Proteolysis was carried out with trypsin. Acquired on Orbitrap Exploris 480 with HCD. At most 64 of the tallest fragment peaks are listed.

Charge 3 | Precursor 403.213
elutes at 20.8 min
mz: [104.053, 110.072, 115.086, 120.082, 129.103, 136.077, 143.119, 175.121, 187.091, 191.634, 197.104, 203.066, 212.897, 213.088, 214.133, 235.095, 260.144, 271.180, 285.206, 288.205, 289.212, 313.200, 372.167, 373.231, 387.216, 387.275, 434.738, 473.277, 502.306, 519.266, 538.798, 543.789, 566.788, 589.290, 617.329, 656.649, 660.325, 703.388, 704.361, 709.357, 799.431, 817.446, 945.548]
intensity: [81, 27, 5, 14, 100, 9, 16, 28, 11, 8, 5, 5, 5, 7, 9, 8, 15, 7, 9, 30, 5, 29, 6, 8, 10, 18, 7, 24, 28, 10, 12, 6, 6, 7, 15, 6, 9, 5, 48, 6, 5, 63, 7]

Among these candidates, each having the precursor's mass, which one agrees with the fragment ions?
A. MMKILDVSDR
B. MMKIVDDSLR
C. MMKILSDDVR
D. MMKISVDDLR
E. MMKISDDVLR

E; MMKISDDVLR.

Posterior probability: 0.99
Marked peaks: 104.053: immonium M, 175.121: y1, 187.091: b3-H2O(2+), 203.066: int. SD, 235.095: a2, 260.144: int. MK, 271.180: y2-NH3, 288.205: y2, 373.231: int. MKI, 387.275: y3, 473.277: y8(2+), 502.306: y4, 538.798: y9(2+), 617.329: y5, 704.361: y6, 799.431: y7-H2O, 817.446: y7, 945.548: y8